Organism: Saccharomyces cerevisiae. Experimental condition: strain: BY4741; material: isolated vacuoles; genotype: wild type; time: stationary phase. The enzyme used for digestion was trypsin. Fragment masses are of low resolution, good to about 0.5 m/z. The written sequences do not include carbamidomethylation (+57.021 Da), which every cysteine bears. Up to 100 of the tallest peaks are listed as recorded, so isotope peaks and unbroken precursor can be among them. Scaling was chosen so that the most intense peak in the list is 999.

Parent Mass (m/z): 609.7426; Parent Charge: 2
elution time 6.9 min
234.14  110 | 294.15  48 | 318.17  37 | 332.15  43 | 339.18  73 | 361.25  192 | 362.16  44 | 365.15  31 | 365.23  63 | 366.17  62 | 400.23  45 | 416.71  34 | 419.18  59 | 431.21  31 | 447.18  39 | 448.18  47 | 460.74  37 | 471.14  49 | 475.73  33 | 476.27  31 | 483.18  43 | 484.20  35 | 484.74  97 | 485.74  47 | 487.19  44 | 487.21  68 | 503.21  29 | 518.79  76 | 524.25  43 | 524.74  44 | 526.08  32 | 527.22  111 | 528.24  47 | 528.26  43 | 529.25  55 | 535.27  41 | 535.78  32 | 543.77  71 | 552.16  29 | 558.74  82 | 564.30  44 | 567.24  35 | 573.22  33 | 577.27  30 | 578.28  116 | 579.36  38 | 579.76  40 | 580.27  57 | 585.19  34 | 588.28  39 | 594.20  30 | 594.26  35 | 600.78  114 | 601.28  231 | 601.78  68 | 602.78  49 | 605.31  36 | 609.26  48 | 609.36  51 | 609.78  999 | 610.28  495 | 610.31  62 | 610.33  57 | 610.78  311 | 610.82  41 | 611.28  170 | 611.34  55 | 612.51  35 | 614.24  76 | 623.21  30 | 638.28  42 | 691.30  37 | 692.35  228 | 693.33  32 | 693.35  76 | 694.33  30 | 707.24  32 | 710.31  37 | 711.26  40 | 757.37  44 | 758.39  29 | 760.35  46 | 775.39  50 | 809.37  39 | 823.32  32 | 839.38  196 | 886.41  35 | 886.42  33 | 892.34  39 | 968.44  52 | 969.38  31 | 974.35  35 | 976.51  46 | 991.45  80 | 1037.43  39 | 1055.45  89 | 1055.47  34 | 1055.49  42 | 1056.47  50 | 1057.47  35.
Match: YSEM[+15.9949]SDEDVK (prob. 99%)
Modifications: oxidation on M4 | Calculated monoisotopic mass: 1217.4758 Da | Error: -4.2 ppm | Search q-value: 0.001 | Species: Saccharomyces cerevisiae | Precursor neutral mass: 1217.471 Da | Specificity: one end was not made by the enzyme | Residues whose order the peaks leave open: D6-E7, D8-K10
Fragment matches:
ion	m/z
y3	361.25
y8++	484.74
b4	527.22
y5-NH3	588.28
p-H2O++	600.78
y5	605.31
b5	614.24
y6	692.35
y6 M+1	693.33
b6-H2O	711.26
y7	839.38
y8	968.44
y8 M+1	969.38
y9-H2O	1037.43
y9	1055.45